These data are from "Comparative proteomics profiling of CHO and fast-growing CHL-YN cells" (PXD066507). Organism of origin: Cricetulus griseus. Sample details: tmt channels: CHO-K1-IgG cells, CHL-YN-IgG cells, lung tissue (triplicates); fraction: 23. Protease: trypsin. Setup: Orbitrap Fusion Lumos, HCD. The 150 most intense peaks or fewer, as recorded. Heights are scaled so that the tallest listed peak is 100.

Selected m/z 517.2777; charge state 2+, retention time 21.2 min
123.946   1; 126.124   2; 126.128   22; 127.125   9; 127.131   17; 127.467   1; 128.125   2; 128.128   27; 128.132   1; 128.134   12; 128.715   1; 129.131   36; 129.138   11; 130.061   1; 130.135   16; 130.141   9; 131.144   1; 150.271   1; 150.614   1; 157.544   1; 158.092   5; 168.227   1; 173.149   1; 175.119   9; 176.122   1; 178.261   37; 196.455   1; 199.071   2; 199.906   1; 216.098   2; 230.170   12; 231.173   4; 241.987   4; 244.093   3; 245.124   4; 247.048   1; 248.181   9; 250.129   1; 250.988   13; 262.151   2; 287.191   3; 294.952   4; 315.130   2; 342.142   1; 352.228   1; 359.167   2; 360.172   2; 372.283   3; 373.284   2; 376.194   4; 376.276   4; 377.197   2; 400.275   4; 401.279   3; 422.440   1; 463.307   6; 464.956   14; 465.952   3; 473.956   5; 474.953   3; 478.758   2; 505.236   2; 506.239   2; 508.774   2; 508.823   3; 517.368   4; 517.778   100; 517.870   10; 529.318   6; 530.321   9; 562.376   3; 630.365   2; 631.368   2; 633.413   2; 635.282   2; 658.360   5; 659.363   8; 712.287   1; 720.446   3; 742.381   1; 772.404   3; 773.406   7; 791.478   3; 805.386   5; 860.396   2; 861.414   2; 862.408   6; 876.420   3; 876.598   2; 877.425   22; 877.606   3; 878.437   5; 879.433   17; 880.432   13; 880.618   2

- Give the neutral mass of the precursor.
  Neutral mass: 1032.541 Da; formula: (m/z − 1.00728) × 2.

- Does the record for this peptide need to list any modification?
  Yes, the peptide carries a TMT 6/10/11-plex tag on the N-terminus.

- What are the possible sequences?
  #1 [TMT6plex]-GIEENSR (secure, 99%)

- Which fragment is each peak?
  y1 at 175.119, y2 at 262.151, y3 at 376.194, y4 at 505.236, b1 at 287.191, b2 at 400.275, b3 at 529.318, b4 at 658.360, b5 at 772.404, y1-NH3 at 158.092, y2-NH3 at 245.124, y3-NH3 at 359.167, a2 at 372.283, a4 at 630.365, cleaved tag at 230.170, reporter ion at 126.124, reporter ion at 126.128, reporter ion at 127.125, reporter ion at 127.131, reporter ion at 128.125, reporter ion at 128.128, reporter ion at 128.132, reporter ion at 128.134, reporter ion at 129.131, reporter ion at 129.138, reporter ion at 130.135, reporter ion at 130.141, reporter ion at 131.144, y1 13C at 176.122, cleaved tag 13C at 231.173, y3 13C at 377.197

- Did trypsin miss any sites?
  Missed cleavages: none.